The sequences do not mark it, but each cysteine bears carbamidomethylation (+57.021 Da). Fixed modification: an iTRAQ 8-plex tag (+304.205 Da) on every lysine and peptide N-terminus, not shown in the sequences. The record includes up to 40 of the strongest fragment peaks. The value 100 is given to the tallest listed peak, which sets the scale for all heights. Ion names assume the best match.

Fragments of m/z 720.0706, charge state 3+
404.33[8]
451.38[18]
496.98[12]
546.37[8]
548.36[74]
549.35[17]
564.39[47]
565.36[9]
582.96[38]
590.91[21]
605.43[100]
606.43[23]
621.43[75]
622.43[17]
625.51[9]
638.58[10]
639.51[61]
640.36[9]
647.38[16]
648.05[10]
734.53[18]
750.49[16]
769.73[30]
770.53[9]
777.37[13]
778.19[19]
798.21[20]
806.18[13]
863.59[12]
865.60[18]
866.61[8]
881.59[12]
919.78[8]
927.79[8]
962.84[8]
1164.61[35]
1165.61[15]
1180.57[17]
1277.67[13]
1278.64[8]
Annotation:
y1 +K: 451.38
y2 +P(ox): 564.39
y3 +G: 621.43
y4 +I: 734.53
y5 +F: 881.59
b1 +V: 404.33
b5: 750.49
b6 +L: 863.59
b7^2+ +E: 496.98
b9 +GD: 1164.61
b9^2+: 582.96
b10 +L: 1277.67
b10^2+: 639.51
b12^2+ +FI: 769.73
b13^2+ +G: 798.21
y2-18 or y7-18^2+: 546.37
y2 iso1: 565.36
b9 iso1: 1165.61
b10 iso1: 1278.64
Ranked matches:
#1 VM(ox)AGALEGDLFIGP(ox)K: 55%
#2 VM(ox)AGALEGDIFIGP(ox)K: 20%
Observed mass: 2157.190 Da

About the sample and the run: The sample was sourced from Rattus rattus. Sample conditions: material: INS-1E insulinoma cells; strain: INS-1E. Digestion of the proteins employed trypsin. For these measurements the instrument was LTQ Orbitrap Velos and fragmentation was done by CID. Expect fragment mass errors of up to 0.5 m/z.